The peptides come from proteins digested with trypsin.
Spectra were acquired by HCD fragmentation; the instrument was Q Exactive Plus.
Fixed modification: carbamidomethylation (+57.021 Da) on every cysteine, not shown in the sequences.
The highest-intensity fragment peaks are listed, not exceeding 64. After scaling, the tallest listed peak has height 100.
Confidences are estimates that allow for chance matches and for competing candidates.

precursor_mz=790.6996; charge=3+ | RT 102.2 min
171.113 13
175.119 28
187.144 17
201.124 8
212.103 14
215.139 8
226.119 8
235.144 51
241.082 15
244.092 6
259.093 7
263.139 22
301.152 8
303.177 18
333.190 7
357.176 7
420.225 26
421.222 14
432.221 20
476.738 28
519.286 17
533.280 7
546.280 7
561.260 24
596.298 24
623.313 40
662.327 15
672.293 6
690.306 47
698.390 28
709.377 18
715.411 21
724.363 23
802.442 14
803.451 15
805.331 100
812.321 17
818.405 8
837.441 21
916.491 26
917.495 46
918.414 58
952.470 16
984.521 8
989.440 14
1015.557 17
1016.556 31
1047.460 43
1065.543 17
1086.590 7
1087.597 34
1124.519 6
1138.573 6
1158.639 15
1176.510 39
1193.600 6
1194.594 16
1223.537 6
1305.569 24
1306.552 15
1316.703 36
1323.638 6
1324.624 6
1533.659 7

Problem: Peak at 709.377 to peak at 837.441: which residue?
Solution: The match is glutamine (Q): gap 128.064, residue mass 128.059.

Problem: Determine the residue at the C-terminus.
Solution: Arginine (R).

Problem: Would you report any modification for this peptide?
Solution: Yes. Present: deamidation on Q12.

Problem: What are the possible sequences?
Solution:
1. KMQAHIQDLEEQ[Deamidated]LDEEEGAR | confident, 99%

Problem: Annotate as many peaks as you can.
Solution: 175.119 y1; 303.177 y3; 432.221 y4; 561.260 y5; 690.306 y6; 805.331 y7; 918.414 y8; 1047.460 y9; 1176.510 y10; 1533.659 y13; 596.298 b5; 709.377 b6; 837.441 b7; 952.470 b8; 476.738 b8²⁺; 1065.543 b9; 533.280 b9²⁺; 1194.594 b10; 1323.638 b11; 662.327 b11²⁺; 672.293 y6-H2O; 241.082 EE-H2O internal; 244.092 QD internal; 259.093 EE internal; 357.176 IQD internal

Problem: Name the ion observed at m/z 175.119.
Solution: It is y1 at m/z 175.119: the last residue (R), charge 1+.

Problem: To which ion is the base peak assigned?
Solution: Ion: y7. m/z: 805.331. Corresponds to the last 7 residues (DEEEGAR), charge 1+.

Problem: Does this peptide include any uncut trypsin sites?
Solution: Total missed: 1 (after K1).

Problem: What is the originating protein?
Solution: Myosin-10 (Myh10, Q61879), residues 947 to 966.